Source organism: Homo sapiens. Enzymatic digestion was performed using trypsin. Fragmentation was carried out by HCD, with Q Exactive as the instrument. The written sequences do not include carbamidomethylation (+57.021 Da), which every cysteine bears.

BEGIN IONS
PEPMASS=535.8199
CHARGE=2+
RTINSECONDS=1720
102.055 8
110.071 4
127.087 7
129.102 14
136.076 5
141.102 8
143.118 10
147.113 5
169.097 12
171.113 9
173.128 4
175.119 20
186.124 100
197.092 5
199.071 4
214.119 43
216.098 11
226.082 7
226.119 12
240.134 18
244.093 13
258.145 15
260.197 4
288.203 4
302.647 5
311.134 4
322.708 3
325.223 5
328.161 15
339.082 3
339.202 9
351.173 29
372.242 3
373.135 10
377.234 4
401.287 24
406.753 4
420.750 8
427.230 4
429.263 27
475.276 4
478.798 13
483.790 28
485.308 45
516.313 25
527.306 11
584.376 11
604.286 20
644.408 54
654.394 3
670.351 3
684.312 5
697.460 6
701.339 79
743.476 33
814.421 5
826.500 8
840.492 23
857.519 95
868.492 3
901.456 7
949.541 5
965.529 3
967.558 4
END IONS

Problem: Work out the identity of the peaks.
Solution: 175.119 y(1); 288.203 y(2); 401.287 y(3); 516.313 y(4); 644.408 y(5); 322.708 y(5)^2; 743.476 y(6); 372.242 y(6)^2; 857.519 y(7); 429.263 y(7)^2; 478.798 y(8)^2; 214.119 b(2); 328.161 b(3); 427.230 b(4); 670.351 b(6); 840.492 y(7)-NH3; 420.750 y(7)-NH3^2; 197.092 b(2)-NH3; 311.134 b(3)-NH3; 186.124 a(2); 527.306 parent-NH3^2

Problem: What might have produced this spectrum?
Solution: NVNVKDILR
Reliability: 99%
Another precursor seems to contribute: GLSLPPACTR/2 at m/z 536.28, with 171.113 b(2); 258.145 b(3); 604.286 y(5); 701.339 y(6); 814.421 y(7); 901.456 y(8)